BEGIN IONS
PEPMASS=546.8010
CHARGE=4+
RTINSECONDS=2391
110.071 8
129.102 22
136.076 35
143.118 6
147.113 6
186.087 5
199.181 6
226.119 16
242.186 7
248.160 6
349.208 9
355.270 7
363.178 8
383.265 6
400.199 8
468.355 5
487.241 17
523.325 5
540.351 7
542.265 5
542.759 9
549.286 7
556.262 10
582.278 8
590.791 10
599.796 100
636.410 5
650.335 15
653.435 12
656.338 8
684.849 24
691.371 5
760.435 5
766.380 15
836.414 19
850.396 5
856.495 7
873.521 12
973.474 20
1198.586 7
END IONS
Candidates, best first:
* LKLLGQYGLPQHWTAETTK (near certain)
Mods: none | Formula: C101H158N26O28 | Calculated monoisotopic mass: 2183.1739 Da | Neutral mass: 2183.175 Da | Residues the ladder does not order: L1-K2, G5-Q6, P10-Q11, A15-E16
Assigned peaks: 110.071 immonium H, 129.102 y_1-H2O, 136.076 immonium Y, 147.113 y_1, 186.087 int(GQ), 226.119 int(PQ), 242.186 b_2, 248.160 y_2, 349.208 y_3, 355.270 b_3, 363.178 int(PQH), 400.199 y_10(3+), 468.355 b_4, 487.241 y_8(2+), 542.265 y_9-H2O(2+), 542.759 y_9-NH3(2+), 549.286 y_5, 590.791 y_10-H2O(2+), 599.796 y_10(2+), 636.410 b_6-NH3, 650.335 y_6, 653.435 b_6, 656.338 y_11(2+), 684.849 y_12(2+), 766.380 y_13(2+), 836.414 y_7, 856.495 b_8-NH3, 873.521 b_8, 973.474 y_8, 1198.586 y_10

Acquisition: The sample: run type: standard. MS2 fragmentation method: HCD. The peptides are synthetic standards.